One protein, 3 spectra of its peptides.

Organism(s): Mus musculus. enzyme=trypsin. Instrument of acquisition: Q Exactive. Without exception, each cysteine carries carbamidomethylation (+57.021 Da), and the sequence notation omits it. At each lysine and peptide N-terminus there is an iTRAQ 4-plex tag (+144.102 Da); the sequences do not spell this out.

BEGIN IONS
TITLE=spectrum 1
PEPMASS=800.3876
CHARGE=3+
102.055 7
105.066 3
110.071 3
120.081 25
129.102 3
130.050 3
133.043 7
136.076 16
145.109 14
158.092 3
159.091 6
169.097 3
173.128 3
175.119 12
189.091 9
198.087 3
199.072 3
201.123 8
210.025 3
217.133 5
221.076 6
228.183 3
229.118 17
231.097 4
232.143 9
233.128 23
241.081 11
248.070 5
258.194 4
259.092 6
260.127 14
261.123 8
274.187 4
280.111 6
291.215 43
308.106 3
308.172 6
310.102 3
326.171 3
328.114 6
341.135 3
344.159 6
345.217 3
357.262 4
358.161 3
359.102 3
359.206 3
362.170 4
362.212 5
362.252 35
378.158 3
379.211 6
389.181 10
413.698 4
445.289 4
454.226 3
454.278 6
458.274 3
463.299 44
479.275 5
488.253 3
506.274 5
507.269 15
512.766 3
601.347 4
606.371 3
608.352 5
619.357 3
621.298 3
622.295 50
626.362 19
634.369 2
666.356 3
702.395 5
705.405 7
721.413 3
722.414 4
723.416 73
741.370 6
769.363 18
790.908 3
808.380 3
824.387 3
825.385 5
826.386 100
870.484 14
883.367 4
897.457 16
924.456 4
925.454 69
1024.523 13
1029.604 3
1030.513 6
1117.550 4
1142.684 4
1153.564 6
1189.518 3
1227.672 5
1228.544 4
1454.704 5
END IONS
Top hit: YAQDFGVVEESCFPYTAK
Probability: 0.99
Peak assignments:
- 826.39: b6
- 723.42: y5
- 925.45: b7
- 622.30: b4
- 463.30: y3
- 291.22: y1
- 362.25: y2
- 120.08: immonium F
- 233.13: internal PY-CO
- 626.36: y4
- 769.36: b5
- 229.12: internal VE
- 136.08: immonium Y
- 897.46: a7
- 507.27: b3
- 870.48: y6
- 145.11: cleaved tag
- 1024.52: b8
- 241.08: internal EE-H2O
- 261.12: internal PY
- 201.12: internal VE-CO
- 133.04: immonium C(cam)
- 705.41: y5-H2O
- 102.06: immonium E
- 1153.56: b9
- 741.37: a5
- 280.11: internal CF-CO
- 308.17: b1
- 259.09: internal EE
- 379.21: b2
- 1030.51: y7
- 344.16: internal PYT-H2O
- 248.07: internal SC
- 362.21: y5++
- 608.35: y4-H2O
- 479.28: a3
- 274.19: y1-NH3
- 231.10: internal EE-CO
- 1117.55: y8
- 445.29: y3-H2O
- 362.17: internal PYT
- 308.11: internal CF
- 358.16: internal VEE
- 808.38: b6-H2O

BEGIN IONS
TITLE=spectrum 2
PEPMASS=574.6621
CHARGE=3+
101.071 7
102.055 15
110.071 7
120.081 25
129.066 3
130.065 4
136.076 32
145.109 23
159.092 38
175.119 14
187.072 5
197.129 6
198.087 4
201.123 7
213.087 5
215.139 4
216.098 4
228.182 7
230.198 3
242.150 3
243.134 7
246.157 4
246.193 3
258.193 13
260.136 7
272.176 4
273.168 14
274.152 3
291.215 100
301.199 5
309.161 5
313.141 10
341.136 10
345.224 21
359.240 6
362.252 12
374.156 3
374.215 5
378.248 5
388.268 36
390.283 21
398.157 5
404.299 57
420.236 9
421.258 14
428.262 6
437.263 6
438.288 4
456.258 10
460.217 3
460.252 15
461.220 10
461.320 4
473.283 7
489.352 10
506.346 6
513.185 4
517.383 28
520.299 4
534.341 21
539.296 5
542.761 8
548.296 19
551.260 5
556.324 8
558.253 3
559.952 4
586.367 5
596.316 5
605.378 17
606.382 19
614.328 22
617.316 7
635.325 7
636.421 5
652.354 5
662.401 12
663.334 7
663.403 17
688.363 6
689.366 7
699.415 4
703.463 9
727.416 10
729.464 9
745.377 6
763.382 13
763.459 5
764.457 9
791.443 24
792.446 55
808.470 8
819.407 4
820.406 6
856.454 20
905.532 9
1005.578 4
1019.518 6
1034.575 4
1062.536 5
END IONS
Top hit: DPVTGIEYWIIK
Probability: 0.99
Peak assignments:
- 291.22: y1
- 404.30: y2
- 159.09: immonium W
- 136.08: immonium Y
- 517.38: y3
- 145.11: cleaved tag
- 614.33: b5
- 856.45: b7
- 102.06: immonium E
- 727.42: b6
- 456.26: b3
- 703.46: y4
- 260.14: b1
- 1019.52: b8
- 428.26: a3
- 539.30: b4-H2O
- 596.32: b5-H2O
- 699.42: a6

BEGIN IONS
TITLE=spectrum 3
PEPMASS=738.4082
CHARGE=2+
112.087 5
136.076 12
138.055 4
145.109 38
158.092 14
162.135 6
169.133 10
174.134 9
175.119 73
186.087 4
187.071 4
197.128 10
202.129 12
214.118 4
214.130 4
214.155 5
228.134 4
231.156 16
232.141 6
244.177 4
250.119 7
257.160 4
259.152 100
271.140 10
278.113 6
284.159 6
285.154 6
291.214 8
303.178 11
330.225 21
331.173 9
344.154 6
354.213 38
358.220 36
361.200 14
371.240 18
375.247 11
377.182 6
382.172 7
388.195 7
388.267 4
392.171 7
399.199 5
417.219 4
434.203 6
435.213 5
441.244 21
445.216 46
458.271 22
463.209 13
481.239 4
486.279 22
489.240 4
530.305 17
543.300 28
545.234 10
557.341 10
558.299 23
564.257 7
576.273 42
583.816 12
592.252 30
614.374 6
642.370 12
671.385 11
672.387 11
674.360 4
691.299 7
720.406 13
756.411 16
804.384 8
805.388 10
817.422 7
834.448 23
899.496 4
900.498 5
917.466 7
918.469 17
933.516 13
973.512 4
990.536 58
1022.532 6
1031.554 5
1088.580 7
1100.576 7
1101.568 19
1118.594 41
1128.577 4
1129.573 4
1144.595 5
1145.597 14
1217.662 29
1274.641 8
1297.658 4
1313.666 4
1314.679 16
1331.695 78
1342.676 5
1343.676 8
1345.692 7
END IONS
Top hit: NVQGVNYVSPVR
Probability: 0.99
Peak assignments:
- 259.15: b1
- 175.12: y1
- 990.54: y9
- 1118.59: y10
- 145.11: cleaved tag
- 354.21: y3-NH3
- 358.22: b2
- 1217.66: y11
- 543.30: b4
- 834.45: y7
- 486.28: b3
- 458.27: y4
- 441.24: y4-NH3
- 330.23: a2
- 1101.57: y10-NH3
- 371.24: y3
- 756.41: b6
- 231.16: a1
- 158.09: y1-NH3
- 720.41: y6
- 933.52: y8
- 136.08: immonium Y
- 642.37: b5
- 169.13: internal PV-CO
- 197.13: internal PV
- 557.34: y5
- 271.14: internal GVN
- 817.42: y7-NH3
- 1100.58: y10-H2O
- 250.12: internal NY-CO
- 434.20: internal GVNY
- 284.16: internal VSP
- 377.18: internal VNY
- 614.37: a5
- 278.11: internal NY
- 285.15: internal VQG
- 112.09: immonium R-NH3
- 399.20: internal QGVN
- 257.16: y2-NH3
- 228.13: internal VQ
- 186.09: internal QG
- 214.12: internal VN
- 973.51: y9-NH3

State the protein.
Dipeptidyl peptidase 1 (Ctsc, P97821).

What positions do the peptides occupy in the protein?
NVQGVNYVSPVR (238-249), YAQDFGVVEESCFPYTAK (309-326), DPVTGIEYWIIK (414-425).

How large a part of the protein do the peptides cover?
That is 42 of 462 residues, so 9%.